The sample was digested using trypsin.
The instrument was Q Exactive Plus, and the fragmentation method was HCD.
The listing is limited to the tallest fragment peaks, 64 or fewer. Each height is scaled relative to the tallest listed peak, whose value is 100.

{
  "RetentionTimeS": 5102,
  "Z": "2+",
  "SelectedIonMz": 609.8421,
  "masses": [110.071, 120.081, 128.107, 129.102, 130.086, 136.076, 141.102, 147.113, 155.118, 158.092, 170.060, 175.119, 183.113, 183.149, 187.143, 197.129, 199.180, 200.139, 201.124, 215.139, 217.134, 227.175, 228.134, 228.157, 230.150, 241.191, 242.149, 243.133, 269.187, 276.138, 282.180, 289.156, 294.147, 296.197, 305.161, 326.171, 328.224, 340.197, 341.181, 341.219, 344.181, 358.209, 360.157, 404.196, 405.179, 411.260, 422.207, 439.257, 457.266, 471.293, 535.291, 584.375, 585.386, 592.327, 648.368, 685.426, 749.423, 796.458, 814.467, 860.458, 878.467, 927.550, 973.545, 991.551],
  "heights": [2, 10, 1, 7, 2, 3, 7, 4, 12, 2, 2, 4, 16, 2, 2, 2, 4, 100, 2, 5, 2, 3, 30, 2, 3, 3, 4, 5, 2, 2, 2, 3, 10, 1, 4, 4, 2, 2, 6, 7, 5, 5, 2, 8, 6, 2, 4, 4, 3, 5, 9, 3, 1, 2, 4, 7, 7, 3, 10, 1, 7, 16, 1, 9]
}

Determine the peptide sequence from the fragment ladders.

Precursor m/z = 609.8421, charge = 2+, neutral mass = 1217.670 Da.

y series, C-terminal end first, starting from the mass of water plus a proton (19.018):
y1 147.113: +128.095 = K
y2 294.147: +147.034 = M(+15.99)
y3 422.207: +128.060 = Q
y4 535.291: +113.084 = L/I
y6 749.423: +214.132 = possibly L/I + T (order not shown)
y7 878.467: +129.044 = E
y8 991.551: +113.084 = L/I
The gap from the last y ion to the whole peptide (MH+) is 227.13, which corresponds to possibly A + R, or L/I + N, or Q + V (order not shown)

b series from the N-terminal end, starting value H+ (1.007):
b2 228.134: +227.127 = possibly A + R, or L/I + N, or Q + V (order not shown)
b3 341.219: +113.085 = L/I

These singly charged ions give only part of the sequence: (227.127 Da)LE(214.132 Da)LQM(ox)K. I and L are not distinguished.

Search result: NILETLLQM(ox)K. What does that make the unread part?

NI accounts for the 227.127 gap (calc. 227.127).
TL accounts for the 214.132 gap (calc. 214.132).
Its calculated mass is 1217.669 Da, and the precursor gives 1217.670.

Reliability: very high
Peak labels:
a2	200.139
b2	228.134
y8-CH4SO	927.550
y7-CH4SO	814.467
y2	294.147
y4	535.291
y8	991.551
y3-H2O	404.196
y6	749.423
y6-CH4SO	685.426
b3	341.219
y1-H2O	129.102
y7	878.467
y3-NH3	405.179
int. LET	344.181
int. TL	215.139
y4-CH4SO	471.293
int. LE	243.133
y3-CH4SO	358.209
y1	147.113
y3	422.207
int. LET-H2O	326.171
int. IL-CO	199.180
int. LQ	242.149
int. ILET	457.266
y2-CH4SO	230.150
int. IL	227.175
y5-CH4SO	584.375
y1-NH3	130.086
int. TL-H2O	197.129
y2-H2O	276.138
int. TL-CO	187.143
int. TLL	328.224
y7-H2O	860.458
y8-H2O	973.545